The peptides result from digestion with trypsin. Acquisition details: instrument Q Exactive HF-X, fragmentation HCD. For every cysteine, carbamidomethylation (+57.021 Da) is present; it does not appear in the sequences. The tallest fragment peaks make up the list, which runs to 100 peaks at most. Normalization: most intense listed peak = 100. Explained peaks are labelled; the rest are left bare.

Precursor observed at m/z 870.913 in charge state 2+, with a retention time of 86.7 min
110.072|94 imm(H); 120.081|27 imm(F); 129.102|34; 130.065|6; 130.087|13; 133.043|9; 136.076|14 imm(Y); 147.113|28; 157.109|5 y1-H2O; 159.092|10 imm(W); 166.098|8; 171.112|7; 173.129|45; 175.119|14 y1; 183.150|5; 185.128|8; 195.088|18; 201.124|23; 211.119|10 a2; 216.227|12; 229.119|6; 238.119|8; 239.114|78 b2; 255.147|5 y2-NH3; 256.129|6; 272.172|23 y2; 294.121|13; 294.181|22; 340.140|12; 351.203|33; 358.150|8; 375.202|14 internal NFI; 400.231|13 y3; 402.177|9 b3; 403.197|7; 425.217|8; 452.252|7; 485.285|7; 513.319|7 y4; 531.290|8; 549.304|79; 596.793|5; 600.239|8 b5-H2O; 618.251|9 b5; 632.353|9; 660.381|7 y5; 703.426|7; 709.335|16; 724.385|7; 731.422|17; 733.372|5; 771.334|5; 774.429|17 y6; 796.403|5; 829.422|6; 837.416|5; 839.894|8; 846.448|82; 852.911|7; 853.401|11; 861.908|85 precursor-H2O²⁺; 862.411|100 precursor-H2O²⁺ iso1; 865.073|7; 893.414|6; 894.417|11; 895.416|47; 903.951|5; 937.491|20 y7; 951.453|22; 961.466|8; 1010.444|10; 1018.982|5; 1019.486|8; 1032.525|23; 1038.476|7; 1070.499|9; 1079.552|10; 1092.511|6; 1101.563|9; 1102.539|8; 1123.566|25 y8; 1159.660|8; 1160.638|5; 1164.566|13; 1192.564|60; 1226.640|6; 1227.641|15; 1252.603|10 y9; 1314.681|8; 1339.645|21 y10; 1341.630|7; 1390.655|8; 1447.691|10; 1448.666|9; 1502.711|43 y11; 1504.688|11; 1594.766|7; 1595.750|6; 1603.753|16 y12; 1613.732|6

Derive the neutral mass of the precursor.
Neutral mass = 2 × (m/z − 1.00728) = 1739.811 Da.

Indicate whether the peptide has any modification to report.
No, none to report.

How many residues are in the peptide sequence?
13 residues.

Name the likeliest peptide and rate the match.
HTYSEWYNFIQPR (prob. 99%)
Probable second peptide in the scan: RSIQFVDWCPTGFK [z=2] - y1 147.113, y2 294.181, y3 351.203, y4 452.252, b4 485.285, y5 549.304, b5 632.353, y6 709.335, b6 731.422, b7 846.448, y7 895.416, y8 1010.444, b8 1032.525, b9 1192.564, b11 1390.655